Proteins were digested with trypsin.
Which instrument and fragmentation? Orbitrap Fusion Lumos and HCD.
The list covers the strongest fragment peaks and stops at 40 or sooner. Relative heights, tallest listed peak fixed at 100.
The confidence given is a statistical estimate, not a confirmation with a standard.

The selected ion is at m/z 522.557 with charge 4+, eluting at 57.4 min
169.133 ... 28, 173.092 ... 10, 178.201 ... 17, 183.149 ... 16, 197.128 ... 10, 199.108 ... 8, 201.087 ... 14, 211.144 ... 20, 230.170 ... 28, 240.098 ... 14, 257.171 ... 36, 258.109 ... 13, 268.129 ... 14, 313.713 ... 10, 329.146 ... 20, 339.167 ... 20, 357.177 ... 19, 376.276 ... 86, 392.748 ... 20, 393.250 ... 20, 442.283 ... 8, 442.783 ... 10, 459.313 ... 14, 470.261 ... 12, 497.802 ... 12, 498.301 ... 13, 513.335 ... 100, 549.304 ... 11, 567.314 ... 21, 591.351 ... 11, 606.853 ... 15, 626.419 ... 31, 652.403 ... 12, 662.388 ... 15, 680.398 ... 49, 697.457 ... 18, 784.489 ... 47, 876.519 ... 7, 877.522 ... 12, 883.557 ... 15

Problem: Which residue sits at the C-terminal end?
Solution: Lysine [K].

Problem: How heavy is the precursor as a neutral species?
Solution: 2086.199 Da [(m/z − 1.00728) × 4].

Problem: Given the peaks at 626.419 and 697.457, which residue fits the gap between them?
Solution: The two peaks differ by 71.038; this matches alanine (A), residue mass 71.037.

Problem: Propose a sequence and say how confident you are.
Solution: IPLPTSAPVAEQVSALHK[TMT6plex]
Certainty: very strong, 99%
Also possible: none found

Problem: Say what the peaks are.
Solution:
169.13 internal PV-CO
173.09 internal AE-CO
183.15 a2
197.13 internal PV
199.11 internal PT
201.09 internal AE
211.14 b2
230.17 cleaved tag
240.10 internal EQ-H2O
257.17 y2^2
258.11 internal EQ
313.71 y3^2
329.15 internal AEQ
339.17 internal EQV-H2O
357.18 internal EQV
376.28 y1
392.75 y5^2
393.25 y5^2 isotope
442.28 y6^2
497.80 y7-NH3^2
498.30 y7-NH3^2 isotope
513.34 y2
567.31 internal PLPTSA
591.35 b6-H2O
626.42 y3
652.40 a7
662.39 b7-H2O
680.40 b7
697.46 y4
784.49 y5
876.52 b9
883.56 y6

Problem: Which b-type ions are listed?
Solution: b2, b7 and b9.

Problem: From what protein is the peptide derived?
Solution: Beta-ureidopropionase (Upb1, Q8VC97), residues 81 to 98.

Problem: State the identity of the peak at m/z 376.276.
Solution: The ion observed at m/z 376.276 is y1. It represents the last residue (K), charge 1+.